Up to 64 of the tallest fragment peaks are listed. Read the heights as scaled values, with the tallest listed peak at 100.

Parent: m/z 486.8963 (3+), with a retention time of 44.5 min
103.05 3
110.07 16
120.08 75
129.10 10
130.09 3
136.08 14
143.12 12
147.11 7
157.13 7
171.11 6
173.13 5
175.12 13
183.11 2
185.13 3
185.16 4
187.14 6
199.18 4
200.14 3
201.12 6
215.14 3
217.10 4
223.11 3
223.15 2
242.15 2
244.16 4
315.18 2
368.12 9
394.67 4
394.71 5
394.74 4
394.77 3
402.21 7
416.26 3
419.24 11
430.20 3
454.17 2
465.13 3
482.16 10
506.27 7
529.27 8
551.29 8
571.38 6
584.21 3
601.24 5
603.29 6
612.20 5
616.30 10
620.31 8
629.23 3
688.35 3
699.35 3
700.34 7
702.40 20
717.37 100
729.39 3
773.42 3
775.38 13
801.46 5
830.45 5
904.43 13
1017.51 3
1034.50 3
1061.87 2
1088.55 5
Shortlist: {"FNDDHIPNSPFR": "very high"}
Chemical formula: C65H91N19O20
Calculated monoisotopic mass: 1457.6688 Da
Precursor error: -1.2 ppm
Bonds covered: 6 of 11
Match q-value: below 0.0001
Stretches of unproven order: F1-H5, P10-F11
Labelled peaks: 175.12 [y1]; 419.24 [y3]; 506.27 [y4]; 620.31 [y5]; 717.37 [y6]; 830.45 [y7]; 629.23 [b5]; 402.21 [y3-NH3]; 603.29 [y5-NH3]; 699.35 [y6-H2O]; 700.34 [y6-NH3]; 612.20 [b5-NH3]; 601.24 [a5]; 368.12 [internal DDH]; 482.16 [internal NDDH]; 110.07 [Imm-H]; 120.08 [Imm-F]
Probable co-eluting peptide: LSGIALESHFQTR, charge 3, m/z 486.93; its peaks: 201.12 [b2]; 551.29 [y4]; 688.35 [y5]; 775.38 [y6]; 904.43 [y7]; 1017.51 [y8]; 1088.55 [y9]

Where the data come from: The sample is from Schistosoma mansoni. Conditions of this sample: material: esophageal fragment of adult worm; time: adult, 45 days after mouse infection. Digestion was done with trypsin. Measured on Q Exactive HF.